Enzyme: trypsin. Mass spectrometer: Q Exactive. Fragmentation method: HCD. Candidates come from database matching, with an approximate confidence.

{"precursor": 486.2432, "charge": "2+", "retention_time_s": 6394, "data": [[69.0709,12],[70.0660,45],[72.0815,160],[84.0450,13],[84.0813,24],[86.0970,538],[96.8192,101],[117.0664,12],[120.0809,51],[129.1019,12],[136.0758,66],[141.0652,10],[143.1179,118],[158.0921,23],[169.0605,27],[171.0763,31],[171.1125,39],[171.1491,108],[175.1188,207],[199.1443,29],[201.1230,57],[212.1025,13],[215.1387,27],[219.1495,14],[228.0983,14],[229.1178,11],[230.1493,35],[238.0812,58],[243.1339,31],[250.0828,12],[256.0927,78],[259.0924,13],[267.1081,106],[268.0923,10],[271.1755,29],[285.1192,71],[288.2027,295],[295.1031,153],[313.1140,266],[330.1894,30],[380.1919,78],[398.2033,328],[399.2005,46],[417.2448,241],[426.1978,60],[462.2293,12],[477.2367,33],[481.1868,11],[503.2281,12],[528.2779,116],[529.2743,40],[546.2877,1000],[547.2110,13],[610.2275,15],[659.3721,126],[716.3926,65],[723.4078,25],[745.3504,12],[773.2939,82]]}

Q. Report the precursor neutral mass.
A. Take the m/z, subtract 1.00728, multiply what remains by 2, and you get 970.472 Da.

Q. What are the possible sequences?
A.
1. [Gln->pyro-Glu]-QGSGIEELR	confident

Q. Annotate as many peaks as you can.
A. 175.12 y1; 288.20 y2; 417.24 y3; 546.29 y4; 659.37 y5; 330.19 y5^2; 716.39 y6; 169.06 b2; 256.09 b3; 313.11 b4; 426.20 b5; 158.09 y1-NH3; 271.18 y2-NH3; 528.28 y4-H2O; 238.08 b3-H2O; 295.10 b4-H2O; 84.05 a1; 141.07 a2; 228.10 a3; 285.12 a4; 398.20 a5; 477.24 p-H2O^2; 143.12 internal-GI-CO; 171.11 internal-GI; 215.14 internal-IE-CO; 243.13 internal-IE; 259.09 internal-EE; 86.10 immonium L/I

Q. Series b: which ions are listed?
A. b2, b3, b4 and b5.